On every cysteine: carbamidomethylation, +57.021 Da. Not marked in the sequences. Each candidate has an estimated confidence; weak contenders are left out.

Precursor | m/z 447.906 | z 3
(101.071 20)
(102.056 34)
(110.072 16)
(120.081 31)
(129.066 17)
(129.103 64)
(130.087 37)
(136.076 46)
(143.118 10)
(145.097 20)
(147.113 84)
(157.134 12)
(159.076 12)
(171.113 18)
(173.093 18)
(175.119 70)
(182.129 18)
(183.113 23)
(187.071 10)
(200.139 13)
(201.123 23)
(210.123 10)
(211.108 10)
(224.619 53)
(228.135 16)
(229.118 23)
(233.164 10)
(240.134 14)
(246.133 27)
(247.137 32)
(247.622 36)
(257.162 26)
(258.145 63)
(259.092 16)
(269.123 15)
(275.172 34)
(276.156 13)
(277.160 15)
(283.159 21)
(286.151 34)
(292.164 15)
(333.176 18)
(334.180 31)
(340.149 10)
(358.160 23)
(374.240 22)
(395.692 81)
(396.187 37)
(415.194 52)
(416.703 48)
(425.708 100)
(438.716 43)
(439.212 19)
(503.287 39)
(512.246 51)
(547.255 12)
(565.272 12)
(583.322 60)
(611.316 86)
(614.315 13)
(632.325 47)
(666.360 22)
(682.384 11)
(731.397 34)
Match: EREPVVEEVQK
Confidence: 99%
PTMs: none
Formula: C57H96N16O21
Intensity explained: 45%
Protein match: ZZ-type domain-containing protein (sqst-1, Q22436)
Position in protein: 163-173
Assigned peaks: 611.316: b5, 147.113: y1, 129.103: y1-H2O, 258.145: y2-NH3, 583.322: a5, 415.194: b3, 512.246: b4, 632.325: y5, 503.287: y4, 130.087: y1-NH3, 247.622: b4-H2O 2+, 731.397: y6, 286.151: b2, 275.172: y2, 102.056: a1, 257.162: y2-H2O, 358.160: int. VEE, 374.240: y3, 101.071: immonium Q, 269.123: b2-NH3, 614.315: y5-H2O, 340.149: int. VEE-H2O

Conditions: Species in the dataset: Caenorhabditis elegans and Homo sapiens. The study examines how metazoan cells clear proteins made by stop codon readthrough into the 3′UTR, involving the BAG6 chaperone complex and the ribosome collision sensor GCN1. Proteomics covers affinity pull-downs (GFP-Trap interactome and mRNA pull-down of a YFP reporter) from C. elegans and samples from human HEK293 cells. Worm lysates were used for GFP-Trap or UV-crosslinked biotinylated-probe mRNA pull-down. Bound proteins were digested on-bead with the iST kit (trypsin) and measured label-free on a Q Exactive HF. Proteins were cut into peptides with trypsin. Data were collected with HCD fragmentation on Q Exactive HF.